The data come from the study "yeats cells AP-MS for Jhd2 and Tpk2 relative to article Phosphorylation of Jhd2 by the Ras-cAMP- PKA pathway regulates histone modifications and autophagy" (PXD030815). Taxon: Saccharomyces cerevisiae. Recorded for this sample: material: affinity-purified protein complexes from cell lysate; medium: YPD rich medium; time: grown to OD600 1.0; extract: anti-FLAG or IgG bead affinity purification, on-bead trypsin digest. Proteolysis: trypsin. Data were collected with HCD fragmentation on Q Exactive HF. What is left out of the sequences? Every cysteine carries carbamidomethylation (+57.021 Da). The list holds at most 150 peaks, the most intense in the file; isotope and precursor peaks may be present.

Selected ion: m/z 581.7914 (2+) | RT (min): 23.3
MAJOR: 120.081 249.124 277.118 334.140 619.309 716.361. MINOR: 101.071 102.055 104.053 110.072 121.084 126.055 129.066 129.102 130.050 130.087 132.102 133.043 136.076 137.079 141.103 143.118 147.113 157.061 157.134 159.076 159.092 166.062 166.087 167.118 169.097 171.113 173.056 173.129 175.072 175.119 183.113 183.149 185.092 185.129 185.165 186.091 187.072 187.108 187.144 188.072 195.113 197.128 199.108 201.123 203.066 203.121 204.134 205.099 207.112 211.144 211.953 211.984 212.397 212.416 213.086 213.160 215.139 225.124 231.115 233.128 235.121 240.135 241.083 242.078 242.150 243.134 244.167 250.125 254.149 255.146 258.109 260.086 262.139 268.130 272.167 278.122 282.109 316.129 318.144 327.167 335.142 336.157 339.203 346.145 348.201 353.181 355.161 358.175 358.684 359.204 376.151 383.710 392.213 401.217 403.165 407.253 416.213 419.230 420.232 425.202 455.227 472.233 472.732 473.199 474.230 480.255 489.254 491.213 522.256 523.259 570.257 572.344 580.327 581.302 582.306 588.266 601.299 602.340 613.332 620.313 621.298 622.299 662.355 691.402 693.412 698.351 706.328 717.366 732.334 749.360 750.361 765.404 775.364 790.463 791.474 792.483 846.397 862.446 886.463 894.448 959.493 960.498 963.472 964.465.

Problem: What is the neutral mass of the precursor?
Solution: 1161.568 Da, where the mass equals 2 times (m/z − 1.00728).

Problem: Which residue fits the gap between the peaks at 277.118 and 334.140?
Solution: The interval measures 57.022 and matches glycine (G), residue mass 57.021.

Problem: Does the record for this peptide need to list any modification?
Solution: Nope.

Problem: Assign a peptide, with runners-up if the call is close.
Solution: FEGIPPPYDK, 0.99

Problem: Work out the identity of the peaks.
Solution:
  102.055 E immonium
  120.081 F immonium
  121.084 F immonium M+1
  129.102 y1-H2O
  130.087 y1-NH3
  136.076 Y immonium
  137.079 Y immonium M+1
  143.118 int. GI-CO
  147.113 y1
  159.076 int. EG-CO
  167.118 int. PP-CO
  171.113 int. GI
  183.149 int. IP-CO
  187.072 int. EG
  195.113 int. PP
  211.144 int. IP
  249.124 a2
  250.125 a2 M+1
  262.139 y2
  277.118 b2
  278.122 b2 M+1
  316.129 b3-H2O
  334.140 b3
  335.142 b3 M+1
  358.175 int. PPY
  358.684 y6(2+)
  376.151 int. PYD
  425.202 y3
  455.227 int. PPPY
  522.256 y4
  523.259 y4 M+1
  570.257 int. PPPYD
  601.299 y5-H2O
  619.309 y5
  620.313 y5 M+1
  698.351 y6-H2O
  716.361 y6
  717.366 y6 M+1
  886.463 y8

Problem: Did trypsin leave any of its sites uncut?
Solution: Count: 0.

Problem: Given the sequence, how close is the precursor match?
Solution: The computed m/z is 581.7926; the error is therefore -2.0 ppm.

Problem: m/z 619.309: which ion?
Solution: The peak at m/z 619.309 belongs to y5, i.e. the last 5 residues (PPYDK), charge 1+.